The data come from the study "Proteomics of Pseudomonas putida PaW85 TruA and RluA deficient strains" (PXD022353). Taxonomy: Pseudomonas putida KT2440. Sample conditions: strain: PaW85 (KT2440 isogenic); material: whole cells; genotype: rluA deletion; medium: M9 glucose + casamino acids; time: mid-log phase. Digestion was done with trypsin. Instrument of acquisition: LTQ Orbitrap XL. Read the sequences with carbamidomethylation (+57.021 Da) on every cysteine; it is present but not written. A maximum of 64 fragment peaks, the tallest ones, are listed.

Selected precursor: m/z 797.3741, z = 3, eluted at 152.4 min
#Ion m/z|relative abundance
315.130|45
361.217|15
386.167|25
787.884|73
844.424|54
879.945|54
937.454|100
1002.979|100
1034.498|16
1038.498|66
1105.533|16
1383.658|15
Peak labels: {"y3 +SVR": 361.217, "y14++": 787.884, "y15++ +L": 844.424, "y16++ +A": 879.945, "y17++ +D": 937.454, "y18++ +M": 1002.979, "y19++ +A": 1038.498, "b3 +ADQ": 315.130, "b4 +A": 386.167}
Ranked matches:
1. ADQAMDALSQEVMARPEADSVR (strong)
Chemical formula: C96H160N30O37S2 | Precursor mass error: +0.1 ppm | Share of listed intensity explained: 92% | Bond coverage: 7 of 21 | Protein: Methyl-accepting chemotaxis protein McpS (mcpS, Q88E10) | Residues: 144-165 | Measured neutral mass: 2389.100 Da | Residues the ladder does not order: A1-Q3, S9-D19, S20-R22